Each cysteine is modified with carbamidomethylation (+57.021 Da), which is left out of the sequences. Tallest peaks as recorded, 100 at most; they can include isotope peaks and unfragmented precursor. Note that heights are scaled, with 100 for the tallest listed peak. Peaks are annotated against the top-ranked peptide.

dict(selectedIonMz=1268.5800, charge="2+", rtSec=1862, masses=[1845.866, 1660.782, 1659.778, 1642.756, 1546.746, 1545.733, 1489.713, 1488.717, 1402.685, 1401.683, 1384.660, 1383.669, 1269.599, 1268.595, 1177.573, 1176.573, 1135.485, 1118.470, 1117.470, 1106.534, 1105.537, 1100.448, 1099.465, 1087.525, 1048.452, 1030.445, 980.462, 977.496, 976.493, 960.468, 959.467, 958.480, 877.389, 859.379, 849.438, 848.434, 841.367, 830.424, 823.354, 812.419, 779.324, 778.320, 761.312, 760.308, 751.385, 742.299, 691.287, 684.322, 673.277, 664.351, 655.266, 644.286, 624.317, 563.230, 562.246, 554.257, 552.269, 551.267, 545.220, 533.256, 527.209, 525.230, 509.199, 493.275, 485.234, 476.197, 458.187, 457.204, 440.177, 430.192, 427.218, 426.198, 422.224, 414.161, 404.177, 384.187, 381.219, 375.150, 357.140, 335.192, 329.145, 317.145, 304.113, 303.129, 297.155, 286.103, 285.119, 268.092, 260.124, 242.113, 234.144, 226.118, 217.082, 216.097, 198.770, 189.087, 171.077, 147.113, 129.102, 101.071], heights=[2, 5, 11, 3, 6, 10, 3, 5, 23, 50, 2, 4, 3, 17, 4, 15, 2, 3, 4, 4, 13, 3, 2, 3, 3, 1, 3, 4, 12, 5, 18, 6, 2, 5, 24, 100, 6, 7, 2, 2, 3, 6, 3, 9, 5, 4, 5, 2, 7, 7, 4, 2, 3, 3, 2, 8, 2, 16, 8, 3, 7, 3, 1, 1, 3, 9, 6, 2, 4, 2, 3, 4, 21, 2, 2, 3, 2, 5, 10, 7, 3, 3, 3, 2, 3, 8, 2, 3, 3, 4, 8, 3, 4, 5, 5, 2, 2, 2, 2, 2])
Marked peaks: y8 848.434, y13 1401.683, y8+i 849.438, y13+i 1402.685, y4 422.224, y9-NH3 959.467, y5 551.267, y11 1176.573, y10 1105.537, y9 976.493, y16 1659.778, y15 1545.733, b4-H2O 357.140, b8-H2O 760.308, b5 476.197, b3-H2O 286.103, b6-H2O 545.220, internal PQAEQ 554.257, y2 234.144, y3 335.192, y6 664.351, y8-H2O 830.424, b7-H2O 673.277, y9-H2O 958.480, b8 778.320, b5-H2O 458.187, y15+i 1546.746, b9-H2O 859.379, b4 375.150, y7 751.385, y16+i 1660.782, y14 1488.717, y9-NH3+i 960.468, b7 691.287, internal SQ 216.097, internal GSP 242.113, internal PQAE 426.198, y9+i 977.496, b12-H2O 1117.470, b2 217.082, y13-H2O 1383.669, y11+i 1177.573, y10+i 1106.534, b3 304.113, y16-NH3 1642.756, b11 1048.452, b6 563.230, internal SPQA 384.187, internal PSLE 427.218, y5-H2O 533.256, b8+i 779.324, internal PQ 226.118, internal PQA 297.155, y14+i 1489.713, y10-H2O 1087.525, b8-H2O+i 761.312, internal TSQ 317.145, internal TSA 260.124, b12-H2O+i 1118.470, internal QAE 329.145, y1 147.113, internal SQS 303.129, internal QAEQ 457.204, internal TSQS 404.177, b9 877.389, b12 1135.485, Q immonium 101.071, a2 189.087, internal SQS-H2O 285.119, y18 1845.866, y5+i 552.269, y1-H2O 129.102, b11-H2O 1030.445
Call: DTSATSQSVNGSPQAEQPSLESTSK
Certainty: near certain
Alternatives: none
Mods: none
Elemental formula: C101H166N30O46
Bonds covered: 22 of 24
Organism: Homo sapiens

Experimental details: The sample was obtained from Homo sapiens. Sample conditions: strain: HEK293; material: cells; extract: total proteome; method: SILAC labelling; fraction: 09. Proteins were digested with trypsin. Which fragmentation method? HCD.